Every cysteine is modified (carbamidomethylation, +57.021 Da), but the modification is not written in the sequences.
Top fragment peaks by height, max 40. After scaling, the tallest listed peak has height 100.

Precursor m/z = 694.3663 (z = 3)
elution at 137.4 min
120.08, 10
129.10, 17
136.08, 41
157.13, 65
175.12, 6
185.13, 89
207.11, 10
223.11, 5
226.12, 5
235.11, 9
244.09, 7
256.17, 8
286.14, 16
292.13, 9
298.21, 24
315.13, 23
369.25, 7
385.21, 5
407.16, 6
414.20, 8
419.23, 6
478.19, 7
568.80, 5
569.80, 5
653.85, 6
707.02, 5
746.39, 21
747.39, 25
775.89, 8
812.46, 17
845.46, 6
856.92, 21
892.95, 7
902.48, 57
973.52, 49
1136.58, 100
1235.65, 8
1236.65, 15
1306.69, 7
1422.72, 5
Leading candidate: IAIAYGADAVYAGVSHFSLR (prob. 99%)
Mods: none | Chemical formula: C96H145N25O27 | Error: +1.4 ppm | Explained intensity: 83% | Bonds covered: 12 of 19 | From protein: Peptidase, U32 family (NAMH_1462, B9L666) | Protein positions: 18-37 | Observed mass: 2080.077 Da | Order taken from the database: I1-A2, Y5-D8, H16-L19
Annotated peaks: y10 = 1136.58, b2 = 185.13, a2 = 157.13, y8 = 902.48, y9 = 973.52, Imm-Y = 136.08, b3 = 298.21, GADA internal = 315.13, y16++ = 856.92, y6 = 746.39, DAV internal = 286.14, AY-CO internal = 207.11, Imm-F = 120.08, AY internal = 235.11, AYG internal = 292.13, y11 = 1235.65, AIA internal = 256.17, b4 = 369.25, y12 = 1306.69, GAD internal = 244.09, YGAD internal = 407.16, AIAY internal = 419.23, y12++ = 653.85, y1 = 175.12, y7 = 845.46, b15 = 1422.72, y10++ = 568.80

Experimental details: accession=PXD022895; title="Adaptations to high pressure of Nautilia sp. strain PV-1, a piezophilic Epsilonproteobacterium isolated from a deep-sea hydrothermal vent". This one is from Nautilia sp. PV-1. Conditions of this sample: strain: PV-1; material: cells; genome: NZ_CP026530. For digestion, trypsin was used. Instrument used: Q Exactive HF.